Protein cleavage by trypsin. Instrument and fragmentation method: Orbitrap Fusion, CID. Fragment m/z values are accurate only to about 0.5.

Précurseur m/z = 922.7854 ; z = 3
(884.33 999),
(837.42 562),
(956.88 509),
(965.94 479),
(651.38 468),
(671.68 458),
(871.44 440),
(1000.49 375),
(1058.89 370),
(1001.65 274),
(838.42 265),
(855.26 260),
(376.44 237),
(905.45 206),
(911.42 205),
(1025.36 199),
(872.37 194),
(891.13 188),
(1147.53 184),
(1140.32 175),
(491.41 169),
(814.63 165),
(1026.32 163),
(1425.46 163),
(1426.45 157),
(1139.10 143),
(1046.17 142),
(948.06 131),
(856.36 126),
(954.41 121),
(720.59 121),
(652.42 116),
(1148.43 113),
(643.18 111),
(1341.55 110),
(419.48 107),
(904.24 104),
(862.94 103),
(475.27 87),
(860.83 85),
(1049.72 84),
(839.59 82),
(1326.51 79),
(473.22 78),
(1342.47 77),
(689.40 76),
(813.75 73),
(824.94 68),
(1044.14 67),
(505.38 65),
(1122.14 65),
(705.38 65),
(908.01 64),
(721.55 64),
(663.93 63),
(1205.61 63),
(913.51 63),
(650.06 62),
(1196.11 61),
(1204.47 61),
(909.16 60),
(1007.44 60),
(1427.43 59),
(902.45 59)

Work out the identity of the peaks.
376.44 [y(1)], 473.22 [b(5)], 491.41 [y(2)], 643.18 [y(8) 2+], 651.38 [y(3)], 652.42 [y(3) 13C], 663.93 [b(13) 2+], 671.68 [y(9) 2+], 837.42 [y(4)], 855.26 [b(9)], 856.36 [b(9) 13C], 871.44 [y(12) 2+], 884.33 [b(18) 2+], 956.88 [y(14) 2+], 965.94 [b(19) 2+], 1000.49 [y(5)], 1001.65 [y(5) 13C], 1007.44 [b(11)-H2O], 1025.36 [b(11)], 1026.32 [b(11) 13C], 1049.72 [b(20)-H2O 2+], 1058.89 [b(20) 2+], 1147.53 [y(18) 2+], 1204.47 [y(19) 2+], 1326.51 [b(13)], 1341.55 [y(9)], 1342.47 [y(9) 13C]

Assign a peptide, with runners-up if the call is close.
TGLSNPDGLAVDWVGGNLYWC(cam)DK(tmt) (99%)

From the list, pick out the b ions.
b5, b9, b11, b13, b18, b19 and b20.

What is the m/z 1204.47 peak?
m/z 1204.47 represents y(19) 2+, namely the last 19 residues (NPDGLAVDWVGGNLYWCDK), charge 2+.